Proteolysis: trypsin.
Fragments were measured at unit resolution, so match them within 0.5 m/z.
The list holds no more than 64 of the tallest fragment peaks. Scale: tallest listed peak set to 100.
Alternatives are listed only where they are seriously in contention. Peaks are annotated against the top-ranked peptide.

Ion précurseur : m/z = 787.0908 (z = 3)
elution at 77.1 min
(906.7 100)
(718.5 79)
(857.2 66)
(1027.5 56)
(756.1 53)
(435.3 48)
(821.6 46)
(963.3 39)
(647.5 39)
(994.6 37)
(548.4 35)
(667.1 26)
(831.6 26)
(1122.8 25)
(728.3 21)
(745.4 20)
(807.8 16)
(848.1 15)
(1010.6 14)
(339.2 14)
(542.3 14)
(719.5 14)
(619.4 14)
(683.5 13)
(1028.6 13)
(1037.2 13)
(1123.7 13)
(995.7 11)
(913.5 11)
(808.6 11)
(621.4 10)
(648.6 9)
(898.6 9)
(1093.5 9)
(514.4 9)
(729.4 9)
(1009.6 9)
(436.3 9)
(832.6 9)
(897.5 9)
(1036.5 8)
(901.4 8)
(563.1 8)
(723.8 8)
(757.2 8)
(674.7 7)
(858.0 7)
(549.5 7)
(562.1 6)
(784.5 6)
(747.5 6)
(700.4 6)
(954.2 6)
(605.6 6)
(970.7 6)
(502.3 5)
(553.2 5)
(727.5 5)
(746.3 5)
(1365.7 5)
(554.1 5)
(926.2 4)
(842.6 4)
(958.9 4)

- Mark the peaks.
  [(435.3, "y3 +FLR"), (548.4, "y4 +L"), (647.5, "y5 +V"), (718.5, "y6 +A"), (831.6, "y7 +I"), (994.6, "y8 +Y"), (1122.8, "y9 +Q"), (667.1, "y11++ +PL"), (723.8, "y12++ +N"), (807.8, "y14++ +PA"), (745.4, "b6"), (913.5, "b8 +PA"), (1027.5, "b9 +N"), (514.4, "b9++"), (563.1, "b10++ +P"), (619.4, "b11++ +L"), (1365.7, "b12 +Q"), (683.5, "b12++"), (821.6, "b14++ +YI"), (857.2, "b15++ +A"), (906.7, "b16++ +V"), (963.3, "b17++ +L"), (1093.5, "b19++ +FL"), (700.4, "y6-H2O"), (542.3, "b5-NH3"), (728.3, "b6-NH3"), (1009.6, "b9-H2O"), (756.1, "b13-H2O++"), (848.1, "b15-H2O++"), (897.5, "b16-H2O++"), (954.2, "b17-H2O++"), (436.3, "y3 M+1"), (549.5, "y4 M+1"), (648.6, "y5 M+1"), (719.5, "y6 M+1"), (729.4, "b6-NH3 M+1"), (746.3, "b6 M+1"), (832.6, "y7 M+1"), (995.7, "y8 M+1"), (1028.6, "b9 M+1"), (1123.7, "y9 M+1")]

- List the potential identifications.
  QPAFDWPANPLQYIAVLFLR, probability 99%

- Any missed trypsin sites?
  It has none.

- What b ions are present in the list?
  b6, b8, b9, b10, b11, b12, b14, b15, b16, b17 and b19.

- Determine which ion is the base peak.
  The annotation at m/z 906.7 is b16++, which stands for the first 16 residues (QPAFDWPANPLQYIAV), charge 2+.

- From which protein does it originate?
  Small ribosomal subunit protein mS39 (Ptcd3, Q14C51, Mus musculus), residues 566 to 585.